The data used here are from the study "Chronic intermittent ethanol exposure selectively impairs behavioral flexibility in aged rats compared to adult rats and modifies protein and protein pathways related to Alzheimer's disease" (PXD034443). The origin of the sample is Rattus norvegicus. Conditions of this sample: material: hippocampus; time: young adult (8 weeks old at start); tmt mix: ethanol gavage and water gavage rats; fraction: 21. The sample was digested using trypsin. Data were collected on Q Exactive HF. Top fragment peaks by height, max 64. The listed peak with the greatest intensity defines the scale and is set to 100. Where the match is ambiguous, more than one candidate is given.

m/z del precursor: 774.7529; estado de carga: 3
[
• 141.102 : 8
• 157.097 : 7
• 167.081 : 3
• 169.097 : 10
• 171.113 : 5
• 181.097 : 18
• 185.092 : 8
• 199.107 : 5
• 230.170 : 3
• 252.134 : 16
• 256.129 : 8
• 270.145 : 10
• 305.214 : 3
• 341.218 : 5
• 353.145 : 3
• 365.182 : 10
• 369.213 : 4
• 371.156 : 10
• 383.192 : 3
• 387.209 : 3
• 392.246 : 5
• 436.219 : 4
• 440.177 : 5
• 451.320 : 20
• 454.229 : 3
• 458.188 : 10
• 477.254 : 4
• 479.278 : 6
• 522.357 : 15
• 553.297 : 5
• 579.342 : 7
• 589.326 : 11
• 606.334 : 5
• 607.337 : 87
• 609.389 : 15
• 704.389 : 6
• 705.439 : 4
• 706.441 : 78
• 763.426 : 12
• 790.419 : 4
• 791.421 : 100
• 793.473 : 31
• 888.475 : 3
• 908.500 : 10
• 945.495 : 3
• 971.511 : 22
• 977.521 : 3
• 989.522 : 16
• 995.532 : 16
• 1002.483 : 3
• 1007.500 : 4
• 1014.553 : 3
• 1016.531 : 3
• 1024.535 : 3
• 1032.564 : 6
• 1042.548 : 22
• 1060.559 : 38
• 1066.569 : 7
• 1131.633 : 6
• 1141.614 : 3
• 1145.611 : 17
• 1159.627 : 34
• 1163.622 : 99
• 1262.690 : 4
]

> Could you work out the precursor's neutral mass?
Using (m/z − 1.00728) × 3, the mass is 2321.237 Da.

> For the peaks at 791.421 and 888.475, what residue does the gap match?
The spacing of 97.054 matches proline (P), whose residue mass is 97.053.

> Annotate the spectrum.
y1 +K[+304.2071] (451.32); y2 +A (522.36); y3 +S (609.39); y4 +P (706.44); y5 +S (793.47); y6 +D (908.50); y7 +S (995.53); y8 +A (1066.57); y9 +P (1163.62); y10 +V (1262.69); b1 +[+304.2071]-S (392.25); b2 +S (479.28); b3 +Q (607.34); b4 +P (704.39); b5 +S (791.42); b6 +P (888.48); b7 +T (989.52); b8 +A (1060.56); b9 +V (1159.63); y7-18 (977.52); y9-18 (1145.61); b3-18 (589.33); b7-18 (971.51); b8-18 (1042.55); b9-18 (1141.61); a3 (579.34); a5 (763.43); a8 (1032.56); a9 (1131.63); int PA-28 (141.10); int PS-28 (157.10); int PS-18 (167.08); int PA (169.10); int AV (171.11); int PT-18 (181.10); int PS (185.09); int PT (199.11); int PTA-18 (252.13); int PAS (256.13); int PTA (270.15); int PTAV (369.21); int PASD (371.16); int PSPT (383.19); int PSPTA (454.23); int PASDS (458.19); int PSPTAV (553.30); cleaved tag (305.21)

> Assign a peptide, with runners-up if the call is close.
[+304.2071]-SSQPSPTAVPASDSPSAK[+304.2071]
ID confidence: 0.99
Close rivals: none

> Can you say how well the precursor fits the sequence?
That is an error of +0.4 ppm, since the calculated m/z is 774.7526.

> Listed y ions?
y1, y2, y3, y4, y5, y6, y7, y8, y9 and y10.

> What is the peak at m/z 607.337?
That's b3 at m/z 607.337, in other words the first 3 residues (SSQ), charge 1+.

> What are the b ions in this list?
b1, b2, b3, b4, b5, b6, b7, b8 and b9.